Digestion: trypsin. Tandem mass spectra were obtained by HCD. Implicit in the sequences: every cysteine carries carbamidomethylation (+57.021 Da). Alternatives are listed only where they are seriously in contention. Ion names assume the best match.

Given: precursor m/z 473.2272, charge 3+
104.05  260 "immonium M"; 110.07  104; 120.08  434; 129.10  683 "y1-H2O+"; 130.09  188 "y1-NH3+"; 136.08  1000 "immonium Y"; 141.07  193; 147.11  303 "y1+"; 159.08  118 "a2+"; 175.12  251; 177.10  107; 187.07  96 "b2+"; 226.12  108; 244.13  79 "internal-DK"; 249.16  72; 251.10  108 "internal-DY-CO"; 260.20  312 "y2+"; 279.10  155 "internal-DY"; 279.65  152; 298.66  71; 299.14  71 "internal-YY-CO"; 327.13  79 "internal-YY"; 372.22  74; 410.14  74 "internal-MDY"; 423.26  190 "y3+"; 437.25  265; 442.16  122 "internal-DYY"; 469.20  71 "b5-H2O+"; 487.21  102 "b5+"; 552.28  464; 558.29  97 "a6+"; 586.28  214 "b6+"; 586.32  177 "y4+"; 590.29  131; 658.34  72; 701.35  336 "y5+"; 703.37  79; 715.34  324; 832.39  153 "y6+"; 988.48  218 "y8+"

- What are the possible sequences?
  1) ADDKGVMDYYLK	99%

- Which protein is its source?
  Zinc finger and BTB domain-containing protein 7A (ZBTB7A, O95365), residues 343 to 354.

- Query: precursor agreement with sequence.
  The error is +0.2 ppm, given a calculated m/z of 473.2271.